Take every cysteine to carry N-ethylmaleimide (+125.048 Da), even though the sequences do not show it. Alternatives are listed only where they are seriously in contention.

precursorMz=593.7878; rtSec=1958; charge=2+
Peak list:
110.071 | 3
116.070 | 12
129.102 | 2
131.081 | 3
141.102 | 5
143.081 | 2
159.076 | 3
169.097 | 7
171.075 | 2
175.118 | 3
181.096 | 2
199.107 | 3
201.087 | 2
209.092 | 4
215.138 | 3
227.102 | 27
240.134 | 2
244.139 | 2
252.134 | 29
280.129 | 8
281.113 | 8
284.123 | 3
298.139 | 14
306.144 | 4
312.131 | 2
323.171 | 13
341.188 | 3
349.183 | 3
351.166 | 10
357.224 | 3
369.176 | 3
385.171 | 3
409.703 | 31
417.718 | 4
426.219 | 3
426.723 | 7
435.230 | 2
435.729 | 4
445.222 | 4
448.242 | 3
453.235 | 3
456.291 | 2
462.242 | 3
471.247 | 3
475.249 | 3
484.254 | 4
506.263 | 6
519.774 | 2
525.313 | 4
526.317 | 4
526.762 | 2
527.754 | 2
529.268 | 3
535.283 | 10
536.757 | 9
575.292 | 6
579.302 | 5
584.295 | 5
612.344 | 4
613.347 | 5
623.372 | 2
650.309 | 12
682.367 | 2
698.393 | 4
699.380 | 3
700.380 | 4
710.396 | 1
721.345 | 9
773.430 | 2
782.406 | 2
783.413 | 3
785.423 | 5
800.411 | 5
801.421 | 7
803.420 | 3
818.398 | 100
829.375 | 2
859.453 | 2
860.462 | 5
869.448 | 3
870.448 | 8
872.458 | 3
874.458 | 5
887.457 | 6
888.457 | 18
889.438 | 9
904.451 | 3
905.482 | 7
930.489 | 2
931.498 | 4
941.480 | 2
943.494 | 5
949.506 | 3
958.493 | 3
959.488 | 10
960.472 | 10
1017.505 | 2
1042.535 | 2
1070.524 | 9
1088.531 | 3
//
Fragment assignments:
175.118 y(1)
349.183 y(3)
535.283 y(5)
650.309 y(6)
721.345 y(7)
818.398 y(8)
409.703 y(8)^2
889.438 y(9)
445.222 y(9)^2
960.472 y(10)
529.268 y(11)^2
227.102 b(2)
298.139 b(3)
369.176 b(4)
244.139 y(2)-H2O
209.092 b(2)-H2O
280.129 b(3)-H2O
351.166 b(4)-H2O
199.107 a(2)
141.102 internal PA-CO
143.081 internal AA
169.097 internal PA
240.134 internal PAA
284.123 internal PAD
Assignment: EPAAPADSVSSR [confident, 99%]
Mods: none; Elemental formula: C48H79N15O20; Calculated monoisotopic mass: 1185.5626 Da; Precursor error: -1.3 ppm; Share of listed intensity explained: 45%; Bonds covered: 9 of 11; Source protein: BY PROTMAP: gi|472581914|gb|EMS19622.1| tetratricopeptide repeat containing protein [Rhodosporidium toruloides NP11] gi|647394959|emb|CDR36195.1| RHTO0S01e16336g1_1 [Rhodosporidium toruloides] (FGENESH: predicted gene_1.747, A0A0K3CCJ5); Protein positions: 216-227; Protein's organism: Rhodotorula toruloides; Observed mass: 1185.561 Da; Order taken from the database: S8-V9

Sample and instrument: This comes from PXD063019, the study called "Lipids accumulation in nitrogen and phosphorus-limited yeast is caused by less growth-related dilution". Organisms in this study: Yarrowia lipolytica and Rhodotorula toruloides. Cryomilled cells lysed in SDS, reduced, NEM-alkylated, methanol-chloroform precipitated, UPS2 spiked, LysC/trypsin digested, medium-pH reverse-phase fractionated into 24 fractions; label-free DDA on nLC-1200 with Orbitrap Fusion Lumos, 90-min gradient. The sample: strain: IFO0880; material: cells; method: label-free data-dependent acquisition, Orbitrap Fusion Lumos. The digestion used trypsin. Fragmentation = HCD.